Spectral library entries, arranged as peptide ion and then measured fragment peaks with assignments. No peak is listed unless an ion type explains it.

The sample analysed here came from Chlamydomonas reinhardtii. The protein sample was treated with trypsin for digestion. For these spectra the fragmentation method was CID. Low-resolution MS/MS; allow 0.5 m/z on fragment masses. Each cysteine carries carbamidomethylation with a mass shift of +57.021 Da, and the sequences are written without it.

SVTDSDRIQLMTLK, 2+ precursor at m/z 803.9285
361.41 219 y3
502.09 237 y8++ or b9++
558.54 166 b10++
603.14 667 y10++
605.47 270 y5
660.31 492 y11++
674.55 187 b12++
710.99 471 y12++
761.45 185 b7
795.15 864 parent-H2O++
874.54 291 b8
1002.62 999 y8
1003.57 390 y8 13C
1115.63 610 b10
1116.66 263 b10 13C
1246.65 763 b11
1247.63 395 b11 13C
1319.69 279 y11
1329.68 274 b12-H2O
1347.69 468 b12
1348.66 291 b12 13C
1460.76 564 b13
1461.75 329 b13 13C
Estimated confidence: high, 99%

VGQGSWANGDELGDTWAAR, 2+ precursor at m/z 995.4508
503.36 209 y4
597.33 144 b6-H2O
604.39 443 y5
668.33 151 b7-H2O
719.45 154 y6
776.45 777 y7
777.44 218 y7 13C
889.53 907 y8
890.54 255 y8 13C
917.69 255 y17++
972.56 307 b10
1018.57 427 y9
1084.52 346 b11-NH3
1085.53 142 b11-NH3 13C
1101.57 845 b11
1102.54 501 b11 13C
1133.61 250 y10
1190.60 717 y11
1191.56 318 y11 13C
1197.61 175 b12-NH3
1214.62 208 b12
1304.67 999 y12
1305.62 451 y12 13C
1358.68 286 y13-NH3 or a14
1375.70 905 y13
1376.70 424 y13 13C
1386.62 225 b14
1561.73 354 y14
1562.77 176 y14 13C
Estimated confidence: fairly high, 90%

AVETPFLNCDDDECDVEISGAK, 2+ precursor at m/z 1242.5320
475.32 36 y5
604.32 80 y6
758.48 44 b7
818.51 40 y8
978.46 90 y9
1042.65 999 y18++
1093.17 427 y19++
1107.56 87 y10
1147.50 37 b10
1157.71 80 y20++
1205.55 54 y11-NH3
1222.61 83 y11
1223.54 42 y11 13C
1337.62 85 y12
1452.64 102 y13
1453.52 41 y13 13C
1612.63 185 y14
1613.61 87 y14 13C
1726.66 374 y15
1727.63 177 y15 13C
1839.78 140 y16
1840.82 50 y16 13C
1880.84 48 b16
Estimated confidence: high, 99%